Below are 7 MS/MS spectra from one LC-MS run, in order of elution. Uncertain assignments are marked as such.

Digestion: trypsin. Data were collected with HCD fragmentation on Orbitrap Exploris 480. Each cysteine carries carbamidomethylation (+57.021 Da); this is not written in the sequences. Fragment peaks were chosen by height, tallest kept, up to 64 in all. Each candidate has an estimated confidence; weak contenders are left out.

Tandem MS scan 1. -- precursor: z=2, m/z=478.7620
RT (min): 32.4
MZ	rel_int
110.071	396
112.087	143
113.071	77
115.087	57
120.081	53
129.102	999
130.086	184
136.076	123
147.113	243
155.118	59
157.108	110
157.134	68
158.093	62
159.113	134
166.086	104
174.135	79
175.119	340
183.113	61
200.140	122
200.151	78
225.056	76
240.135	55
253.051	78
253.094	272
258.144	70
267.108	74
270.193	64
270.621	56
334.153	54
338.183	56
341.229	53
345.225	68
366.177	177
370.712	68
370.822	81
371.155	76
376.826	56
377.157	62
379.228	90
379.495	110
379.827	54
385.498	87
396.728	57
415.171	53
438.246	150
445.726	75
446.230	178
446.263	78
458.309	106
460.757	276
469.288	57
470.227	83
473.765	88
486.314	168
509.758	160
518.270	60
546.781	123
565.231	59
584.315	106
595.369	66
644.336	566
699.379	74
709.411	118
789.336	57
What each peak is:
ion	m/z
y1	147.113
y6	699.379
b3	258.144
y1-H2O	129.102
y1-NH3	130.086
b3-H2O	240.135
H immonium	110.071
Rank 1: GSLSHLQSK
Confidence: 0.80
Runners-up: nothing close
Observed mass: 955.509 Da

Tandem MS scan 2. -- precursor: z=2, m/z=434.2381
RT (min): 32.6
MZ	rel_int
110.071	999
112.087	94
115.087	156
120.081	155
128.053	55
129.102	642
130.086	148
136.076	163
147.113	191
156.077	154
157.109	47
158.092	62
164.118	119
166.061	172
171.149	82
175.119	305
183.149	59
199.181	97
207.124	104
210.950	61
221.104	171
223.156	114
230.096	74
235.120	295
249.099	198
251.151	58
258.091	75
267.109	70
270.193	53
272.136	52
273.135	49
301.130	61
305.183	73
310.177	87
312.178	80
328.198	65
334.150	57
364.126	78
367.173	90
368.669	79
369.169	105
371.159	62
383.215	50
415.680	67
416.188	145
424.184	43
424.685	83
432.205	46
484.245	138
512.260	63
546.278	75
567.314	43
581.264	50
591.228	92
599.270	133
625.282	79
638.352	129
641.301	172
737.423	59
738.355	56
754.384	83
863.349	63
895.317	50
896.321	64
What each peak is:
ion	m/z
y1	175.119
y2	312.178
y4	512.260
y5	641.301
y6	754.384
y1-H2O	157.109
y1-NH3	158.092
a2	199.181
H immonium	110.071
R-NH3 immonium	112.087
Rank 1: ILEAEHR
Confidence: 0.95
Runners-up: nothing close
PTMs: none | Precursor mass error: +0.7 ppm | Cleavages seen: 5 of 6 | Observed mass: 866.462 Da | Residues whose order the peaks leave open: A4-E5

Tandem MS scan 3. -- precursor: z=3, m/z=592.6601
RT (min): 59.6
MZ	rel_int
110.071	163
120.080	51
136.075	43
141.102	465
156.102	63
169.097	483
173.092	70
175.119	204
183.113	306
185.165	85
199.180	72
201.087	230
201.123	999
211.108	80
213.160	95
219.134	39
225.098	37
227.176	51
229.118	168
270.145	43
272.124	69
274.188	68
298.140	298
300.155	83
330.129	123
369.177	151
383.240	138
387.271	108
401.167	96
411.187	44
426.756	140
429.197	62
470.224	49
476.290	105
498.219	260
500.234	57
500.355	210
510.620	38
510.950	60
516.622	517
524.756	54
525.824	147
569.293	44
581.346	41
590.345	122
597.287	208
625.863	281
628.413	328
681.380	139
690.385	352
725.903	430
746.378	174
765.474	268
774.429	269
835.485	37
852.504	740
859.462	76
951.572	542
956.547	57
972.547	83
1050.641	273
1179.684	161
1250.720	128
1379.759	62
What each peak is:
ion	m/z
y1	175.119
y2	274.188
y3	387.271
y4	500.355
y5	628.413
y6	765.474
y6++	383.240
y7	852.504
y7++	426.756
y8	951.572
y8++	476.290
y9	1050.641
y9++	525.824
y10	1179.684
y10++	590.345
y11	1250.720
y11++	625.863
y12	1379.759
y12++	690.385
y13++	725.903
y14++	774.429
y14+++	516.622
b2	229.118
b6	597.287
y7-NH3	835.485
y12-H2O++	681.380
b2-H2O	211.108
a2	201.123
a6	569.293
internal PA-CO	141.102
internal PA	169.097
internal AE-CO	173.092
internal LV-CO	185.165
internal LL-CO	199.180
internal AE	201.087
internal LV	213.160
internal SH	225.098
internal LL	227.176
internal AEA	272.124
internal PAE	298.140
internal AEV	300.155
internal EAE	330.129
internal PAEA	369.177
internal AEAE	401.167
internal EAEV	429.197
internal PAEAE	498.219
H immonium	110.071
Rank 1: EVPAEAEVVSHQLLVR
Confidence: 0.99
Runners-up: nothing close
PTMs: none | Precursor mass error: +0.4 ppm | Cleavages seen: 14 of 15 | Observed mass: 1774.958 Da | Residues whose order the peaks leave open: E1-V2

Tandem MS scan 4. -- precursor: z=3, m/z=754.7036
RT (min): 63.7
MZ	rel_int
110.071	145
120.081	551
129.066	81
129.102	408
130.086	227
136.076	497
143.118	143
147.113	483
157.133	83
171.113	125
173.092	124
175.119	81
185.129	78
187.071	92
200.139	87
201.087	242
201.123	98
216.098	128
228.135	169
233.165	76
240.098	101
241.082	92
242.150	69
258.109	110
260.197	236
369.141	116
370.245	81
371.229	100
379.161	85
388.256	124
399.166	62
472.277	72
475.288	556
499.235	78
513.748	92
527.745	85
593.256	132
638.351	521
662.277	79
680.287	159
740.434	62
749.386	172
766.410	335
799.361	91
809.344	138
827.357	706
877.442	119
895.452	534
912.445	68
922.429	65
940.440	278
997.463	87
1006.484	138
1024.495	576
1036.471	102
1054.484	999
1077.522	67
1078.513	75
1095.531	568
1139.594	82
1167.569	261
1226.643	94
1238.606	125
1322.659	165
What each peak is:
ion	m/z
y1	147.113
y2	260.197
y3	388.256
y4	475.288
y5	638.351
y6	766.410
y7	895.452
y8	1024.495
y9	1095.531
y12	1322.659
b2	200.139
b5	593.256
b6	680.287
b7	827.357
b8	940.440
b9	997.463
b9++	499.235
b10	1054.484
b10++	527.745
b11	1167.569
b12	1238.606
y1-H2O	129.102
y1-NH3	130.086
y3-H2O	370.245
y3-NH3	371.229
y6-NH3	749.386
y7-H2O	877.442
y8-H2O	1006.484
y9-H2O	1077.522
y9-NH3	1078.513
b6-H2O	662.277
b7-H2O	809.344
b8-H2O	922.429
b10-H2O	1036.471
a7	799.361
a8	912.445
internal IG-CO	143.118
internal LA-CO	157.133
internal IG	171.113
internal AE-CO	173.092
internal LA	185.129
internal AD	187.071
internal AE	201.087
internal SQ	216.098
internal IGG	228.135
internal EQ-H2O	240.098
internal QI	242.150
internal EQ	258.109
internal QYS	379.161
F immonium	120.081
Y immonium	136.076
Rank 1: KADYDSFIGGLAEEQYSQIK
Confidence: 0.99
Runners-up: nothing close
PTMs: none | Precursor mass error: +1.7 ppm | Cleavages seen: 16 of 19 | Observed mass: 2261.089 Da | Residues whose order the peaks leave open: K1-A2, D3-D5

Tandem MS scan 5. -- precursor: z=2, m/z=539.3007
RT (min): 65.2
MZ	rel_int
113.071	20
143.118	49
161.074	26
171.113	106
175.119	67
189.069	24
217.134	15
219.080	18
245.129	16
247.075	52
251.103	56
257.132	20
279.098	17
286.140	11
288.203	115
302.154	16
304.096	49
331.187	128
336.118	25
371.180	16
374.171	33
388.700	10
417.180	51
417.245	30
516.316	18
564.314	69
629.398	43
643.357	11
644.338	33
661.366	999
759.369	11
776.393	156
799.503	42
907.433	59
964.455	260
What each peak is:
ion	m/z
y1	175.119
y4	516.316
y5	629.398
y7	799.503
b2	279.098
b3	336.118
a2	251.103
Rank 1: DYGIIEIVR
Confidence: 0.90
Runners-up: nothing close
PTMs: none | Precursor mass error: +0.2 ppm | Cleavages seen: 5 of 8 | Source protein: Acetolactate synthase small subunit (ilvN, A0A857DHD6) | Observed mass: 1076.587 Da | Residues whose order the peaks leave open: D1-Y2, E6-V8
Probable second peptide in the scan: LGMDPFELR [z=2] - b2 171.113, y2 288.203, b3 302.154, b4 417.180, y3 417.245, y4 564.314, y5 661.366, y6 776.393, y7 907.433, y8 964.455

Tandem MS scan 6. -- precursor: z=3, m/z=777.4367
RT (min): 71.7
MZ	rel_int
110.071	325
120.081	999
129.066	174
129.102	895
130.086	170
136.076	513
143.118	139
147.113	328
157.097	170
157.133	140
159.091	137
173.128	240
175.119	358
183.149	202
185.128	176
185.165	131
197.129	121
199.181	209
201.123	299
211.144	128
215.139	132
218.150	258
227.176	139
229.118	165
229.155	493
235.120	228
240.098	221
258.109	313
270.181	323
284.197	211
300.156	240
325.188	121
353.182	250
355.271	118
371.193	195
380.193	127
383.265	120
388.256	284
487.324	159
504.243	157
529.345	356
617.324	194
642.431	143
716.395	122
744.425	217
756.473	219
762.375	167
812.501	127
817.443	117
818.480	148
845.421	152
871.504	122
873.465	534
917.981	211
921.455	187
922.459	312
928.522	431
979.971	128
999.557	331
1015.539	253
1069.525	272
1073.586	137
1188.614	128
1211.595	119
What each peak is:
ion	m/z
y1	147.113
y2	218.150
y4	388.256
y5	487.324
y7	744.425
y8	873.465
y10	1073.586
y11	1188.614
y17++	917.981
b2	157.097
b3	270.181
b4	383.265
y1-NH3	130.086
y2-NH3	201.123
a2	129.102
a4	355.271
internal GLL	284.197
internal LEG	300.156
internal HLE	380.193
H immonium	110.071
Rank 1: VGLLLPHLEGIDTVEEQVGIAK
Confidence: 0.99
Runners-up: nothing close
PTMs: none | Precursor mass error: -0.4 ppm | Cleavages seen: 12 of 21 | Observed mass: 2329.288 Da | Residues whose order the peaks leave open: V1-G2, P6-I11, T13-V14, E16-Q17, G19-I20

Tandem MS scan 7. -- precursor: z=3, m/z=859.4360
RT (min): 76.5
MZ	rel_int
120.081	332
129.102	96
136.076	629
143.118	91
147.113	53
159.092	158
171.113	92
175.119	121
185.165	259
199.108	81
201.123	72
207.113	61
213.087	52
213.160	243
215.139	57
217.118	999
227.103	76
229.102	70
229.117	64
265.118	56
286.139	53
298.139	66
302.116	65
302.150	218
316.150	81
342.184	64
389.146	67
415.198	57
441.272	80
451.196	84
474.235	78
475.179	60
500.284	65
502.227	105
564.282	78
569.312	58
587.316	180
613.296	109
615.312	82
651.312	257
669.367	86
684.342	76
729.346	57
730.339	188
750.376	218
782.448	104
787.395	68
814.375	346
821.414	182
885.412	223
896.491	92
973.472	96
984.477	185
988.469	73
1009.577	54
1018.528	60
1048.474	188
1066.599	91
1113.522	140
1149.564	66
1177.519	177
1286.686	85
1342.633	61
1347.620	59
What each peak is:
ion	m/z
y1	175.119
y3	451.196
y4	564.282
y5	651.312
y6	814.375
y7	885.412
y8	1048.474
y9	1177.519
y11	1347.620
b2	213.160
b4	441.272
b6	669.367
b7	782.448
b9	896.491
b10	1009.577
b11	1066.599
b13	1286.686
y4-CH4SO	500.284
y5-CH4SO	587.316
y6-CH4SO	750.376
y7-CH4SO	821.414
y8-CH4SO	984.477
y9-CH4SO	1113.522
a2	185.165
internal PMI	342.184
internal PMIGGL	569.312
Y immonium	136.076
Rank 1: IVIDPMIGGLGYGIEYAYSIM(+15.99)ER
Confidence: 0.90
Runners-up: nothing close
PTMs: oxidation on M21 | Precursor mass error: +6.2 ppm | Cleavages seen: 17 of 22 | Observed mass: 2575.286 Da | Residues whose order the peaks leave open: I1-V2, I3-D4, P5-M6, M21-E22